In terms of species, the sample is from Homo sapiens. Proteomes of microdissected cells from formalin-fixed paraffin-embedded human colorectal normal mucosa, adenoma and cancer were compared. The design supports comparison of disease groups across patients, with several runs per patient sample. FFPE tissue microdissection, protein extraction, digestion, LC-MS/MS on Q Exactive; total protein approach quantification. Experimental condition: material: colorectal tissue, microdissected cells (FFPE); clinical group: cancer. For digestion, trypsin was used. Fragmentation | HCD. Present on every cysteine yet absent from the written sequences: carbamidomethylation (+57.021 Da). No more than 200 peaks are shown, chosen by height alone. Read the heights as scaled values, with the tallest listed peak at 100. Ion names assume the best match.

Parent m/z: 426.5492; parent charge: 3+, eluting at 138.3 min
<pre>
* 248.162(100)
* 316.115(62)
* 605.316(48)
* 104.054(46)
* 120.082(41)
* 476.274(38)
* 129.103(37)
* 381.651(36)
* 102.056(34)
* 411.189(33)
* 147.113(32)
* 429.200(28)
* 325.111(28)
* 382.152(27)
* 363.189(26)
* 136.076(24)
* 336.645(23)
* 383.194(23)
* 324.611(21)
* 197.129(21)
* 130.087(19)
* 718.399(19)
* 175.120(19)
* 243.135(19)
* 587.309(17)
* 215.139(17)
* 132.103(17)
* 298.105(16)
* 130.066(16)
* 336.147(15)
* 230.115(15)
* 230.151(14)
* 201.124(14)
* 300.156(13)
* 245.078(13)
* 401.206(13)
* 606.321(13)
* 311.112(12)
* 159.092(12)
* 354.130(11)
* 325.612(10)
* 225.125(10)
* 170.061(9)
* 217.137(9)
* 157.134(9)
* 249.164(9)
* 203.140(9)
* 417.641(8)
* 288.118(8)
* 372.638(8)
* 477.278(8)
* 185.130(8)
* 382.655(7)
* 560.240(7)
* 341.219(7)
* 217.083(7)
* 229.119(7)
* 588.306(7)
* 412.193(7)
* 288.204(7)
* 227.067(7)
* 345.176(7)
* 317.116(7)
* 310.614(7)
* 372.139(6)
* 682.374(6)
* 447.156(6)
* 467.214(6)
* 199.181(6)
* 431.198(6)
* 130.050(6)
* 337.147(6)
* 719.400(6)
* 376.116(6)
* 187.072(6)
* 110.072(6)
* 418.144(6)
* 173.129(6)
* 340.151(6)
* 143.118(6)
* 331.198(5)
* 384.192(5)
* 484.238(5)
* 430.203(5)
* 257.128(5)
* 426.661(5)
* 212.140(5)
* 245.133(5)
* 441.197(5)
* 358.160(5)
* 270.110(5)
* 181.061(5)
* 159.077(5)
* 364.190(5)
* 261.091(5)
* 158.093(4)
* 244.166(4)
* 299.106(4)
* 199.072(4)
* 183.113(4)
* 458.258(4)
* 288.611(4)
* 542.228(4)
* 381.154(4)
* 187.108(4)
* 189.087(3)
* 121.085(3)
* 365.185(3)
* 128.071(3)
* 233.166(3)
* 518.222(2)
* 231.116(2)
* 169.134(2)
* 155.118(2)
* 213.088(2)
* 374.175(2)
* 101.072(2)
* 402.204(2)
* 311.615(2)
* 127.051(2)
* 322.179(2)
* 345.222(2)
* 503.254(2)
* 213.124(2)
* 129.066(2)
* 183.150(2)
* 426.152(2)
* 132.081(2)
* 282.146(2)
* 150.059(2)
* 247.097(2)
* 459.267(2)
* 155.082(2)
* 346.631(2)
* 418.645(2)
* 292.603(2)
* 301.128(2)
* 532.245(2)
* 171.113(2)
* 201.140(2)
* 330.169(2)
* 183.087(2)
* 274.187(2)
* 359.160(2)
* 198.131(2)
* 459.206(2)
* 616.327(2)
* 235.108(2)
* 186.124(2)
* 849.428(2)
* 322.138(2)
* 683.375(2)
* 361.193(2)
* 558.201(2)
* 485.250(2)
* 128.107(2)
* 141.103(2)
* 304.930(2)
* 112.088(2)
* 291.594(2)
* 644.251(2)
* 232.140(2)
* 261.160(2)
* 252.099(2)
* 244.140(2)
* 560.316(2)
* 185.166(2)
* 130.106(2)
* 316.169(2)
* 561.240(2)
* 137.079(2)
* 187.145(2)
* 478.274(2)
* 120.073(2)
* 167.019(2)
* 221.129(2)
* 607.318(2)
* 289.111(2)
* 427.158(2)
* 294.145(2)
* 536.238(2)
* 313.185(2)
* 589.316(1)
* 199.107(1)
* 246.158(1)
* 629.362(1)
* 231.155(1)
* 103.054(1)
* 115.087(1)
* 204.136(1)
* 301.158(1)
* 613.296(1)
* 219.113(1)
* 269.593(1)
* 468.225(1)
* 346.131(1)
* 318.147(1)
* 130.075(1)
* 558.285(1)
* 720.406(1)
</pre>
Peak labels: 147.11 (y1 +K) | 248.16 (y2 +T) | 363.19 (y3 +D) | 476.27 (y4 +L) | 605.32 (y5 +E) | 718.40 (y6 +L) | 245.08 (b2 +ED) | 316.12 (b3 +A) | 429.20 (b4 +L) | 560.24 (b5 +M) | 129.10 (y1-H2O) | 130.09 (y1-NH3) | 230.15 (y2-H2O) | 345.18 (y3-H2O) | 458.26 (y4-H2O) | 587.31 (y5-H2O) | 227.07 (b2-H2O) | 298.11 (b3-H2O) | 411.19 (b4-H2O) | 542.23 (b5-H2O) | 102.06 (a1) | 217.08 (a2) | 288.12 (a3) | 401.21 (a4) | 532.25 (a5) | 157.13 (int AL-CO) | 159.08 (int DA-CO) | 185.13 (int AL) | 187.07 (int DA) | 201.12 (int LD-CO) | 215.14 (int LE-CO) | 217.14 (int LM-CO) | 225.13 (int LE-H2O) | 229.12 (int LD) | 243.14 (int LE) | 245.13 (int LM) | 300.16 (int DAL) | 316.17 (int ALM) | 330.17 (int LDT) | 340.15 (int ELD-H2O) | 358.16 (int ELD) | 374.18 (int MLE) | 431.20 (int DALM) | 104.05 (Imm-M) | 231.16 (y2-H2O iso1) | 244.14 (int LE iso1) | 249.16 (y2 iso1) | 299.11 (b3-H2O iso1) | 301.16 (int DAL iso1) | 317.12 (b3 iso1) | 359.16 (int ELD iso1) | 364.19 (y3 iso1) | 412.19 (b4-H2O iso1) | 430.20 (b4 iso1) | 477.28 (y4 iso1) | 561.24 (b5 iso1) | 606.32 (y5 iso1) | 719.40 (y6 iso1) | 720.41 (y6 iso2)
Ranked matches:
  EDALMLELDTK [99%]
Chemical formula: C54H92N12O21S
Calculated mass: 1276.6221 Da
Error: +2.9 ppm
Share of listed intensity explained: 53%
Bond coverage: 9 of 10
Neutral mass: 1276.626 Da
Order not fixed by the main ion series: E1-D2